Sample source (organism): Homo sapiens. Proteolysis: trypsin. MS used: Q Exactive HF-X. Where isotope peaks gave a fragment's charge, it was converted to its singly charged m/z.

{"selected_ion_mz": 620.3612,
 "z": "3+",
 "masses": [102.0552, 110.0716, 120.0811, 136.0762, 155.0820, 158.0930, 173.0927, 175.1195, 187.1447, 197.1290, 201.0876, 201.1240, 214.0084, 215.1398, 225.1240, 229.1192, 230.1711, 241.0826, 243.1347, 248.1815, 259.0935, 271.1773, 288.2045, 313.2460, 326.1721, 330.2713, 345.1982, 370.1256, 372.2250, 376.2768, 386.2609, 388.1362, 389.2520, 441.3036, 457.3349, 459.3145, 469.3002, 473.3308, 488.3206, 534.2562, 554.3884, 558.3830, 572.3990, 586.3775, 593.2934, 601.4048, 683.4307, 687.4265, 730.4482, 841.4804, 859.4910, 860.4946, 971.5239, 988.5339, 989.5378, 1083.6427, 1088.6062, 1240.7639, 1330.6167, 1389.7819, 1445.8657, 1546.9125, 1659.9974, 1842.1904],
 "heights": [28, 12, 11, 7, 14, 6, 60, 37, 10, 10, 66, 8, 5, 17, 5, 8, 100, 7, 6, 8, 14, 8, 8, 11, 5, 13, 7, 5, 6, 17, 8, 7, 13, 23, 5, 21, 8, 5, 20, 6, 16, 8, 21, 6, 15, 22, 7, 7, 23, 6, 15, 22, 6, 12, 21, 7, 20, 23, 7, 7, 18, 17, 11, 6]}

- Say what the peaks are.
  175.1195 (y1); 288.2045 (y2); 389.2520 (y3); 488.3206 (y4); 601.4048 (y5); 730.4482 (y6); 859.4910 (y7); 988.5339 (y8); 201.0876 (b2); 158.0930 (y1-NH3); 271.1773 (y2-NH3); 372.2250 (y3-NH3); 841.4804 (y7-H2O); 173.0927 (a2); 370.1256 (internal EEE-H2O); 388.1362 (internal EEE); 554.3884 (internal LTK(+229.16)-H2O); 558.3830 (internal TK(+229.16)V); 572.3990 (internal LTK(+229.16)); 586.3775 (internal K(+229.16)VE); 687.4265 (internal TK(+229.16)VE); 102.0552 (immonium E); 230.1711 (cleaved tag)

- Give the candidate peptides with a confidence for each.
  AELTK(+229.16)VEEEIVTLR (prob. 99%)

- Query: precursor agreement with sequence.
  With a calculated m/z of 620.3611, the error comes to +0.2 ppm.

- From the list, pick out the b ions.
  b2.